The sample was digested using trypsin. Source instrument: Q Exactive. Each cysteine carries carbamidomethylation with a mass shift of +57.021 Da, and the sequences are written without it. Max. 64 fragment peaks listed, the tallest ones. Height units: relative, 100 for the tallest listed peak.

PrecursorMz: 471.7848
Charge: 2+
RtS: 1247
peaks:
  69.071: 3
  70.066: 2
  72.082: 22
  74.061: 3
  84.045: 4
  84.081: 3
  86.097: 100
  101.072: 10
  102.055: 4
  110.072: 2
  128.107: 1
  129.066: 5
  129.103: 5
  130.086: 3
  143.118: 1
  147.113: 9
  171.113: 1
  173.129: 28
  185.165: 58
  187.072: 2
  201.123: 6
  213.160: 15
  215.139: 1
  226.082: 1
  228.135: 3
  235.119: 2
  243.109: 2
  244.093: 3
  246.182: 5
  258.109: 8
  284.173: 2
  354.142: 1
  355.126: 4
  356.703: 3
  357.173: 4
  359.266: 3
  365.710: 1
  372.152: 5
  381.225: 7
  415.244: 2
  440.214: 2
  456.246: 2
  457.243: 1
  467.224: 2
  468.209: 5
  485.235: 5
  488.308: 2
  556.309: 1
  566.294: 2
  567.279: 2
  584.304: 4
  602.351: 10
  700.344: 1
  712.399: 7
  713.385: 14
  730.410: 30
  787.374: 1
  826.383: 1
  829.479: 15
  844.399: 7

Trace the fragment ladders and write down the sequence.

Taking the precursor at m/z 471.7848 with its charge of 2+, we get a neutral mass of 941.555 Da.

y series from the C-terminal end, starting value H2O + H+ (19.018):
y1 147.113: +128.095 = K
y2 246.182: +99.069 = V
y3 359.266: +113.084 = L/I
y4 488.308: +129.042 = E
y5 602.351: +114.043 = N
y6 730.410: +128.059 = Q
y7 829.479: +99.069 = V
From the final y ion to the whole peptide (MH+): 113.08 = L/I

b series, read from the N-terminus, starting from a proton (1.007):
b2 213.160: +212.153 = a mass that would fit L/I + V
b(n) 584.304: +371.144 = an unassigned stretch
From the last b ion to the whole peptide (MH+ - H2O): 340.25 = an unassigned stretch

The matching peptide is IVQNELVK; 941.555 Da is its calculated mass. Telling L from I takes more than these masses.

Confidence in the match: high
Identified fragments: L/I immonium at 86.097, a2 at 185.165, y6 at 730.410, V immonium at 72.082, b2 at 213.160, y7 at 829.479, y6-NH3 at 713.385, Q immonium at 101.072, y5 at 602.351, y1 at 147.113, y6-H2O at 712.399, internal-QNE at 372.152, internal-QNEL at 485.235, y1-H2O at 129.103, y2 at 246.182, b5 at 584.304, internal-NEL at 357.173, E-H2O immonium at 84.045, E immonium at 102.055, y3 at 359.266, K-NH3 immonium at 84.081, y1-NH3 at 130.086, internal-VQ at 228.135, internal-NE at 244.093, y6-H2O(2+) at 356.703, b5-NH3 at 567.279, internal-QN at 243.109, y7(2+) at 415.244, y4 at 488.308, b5-H2O at 566.294, internal-NELV at 456.246, a5 at 556.309, y6(2+) at 365.710, internal-NE-H2O at 226.082, internal-QNE-H2O at 354.142
Likely interfering peptide: TVAGEIGSSTMPHK (3+, m/z 472.24): b2 at 201.123, y2 at 284.173, y3 at 381.225, y6 at 700.344, y7 at 787.374, y8 at 844.399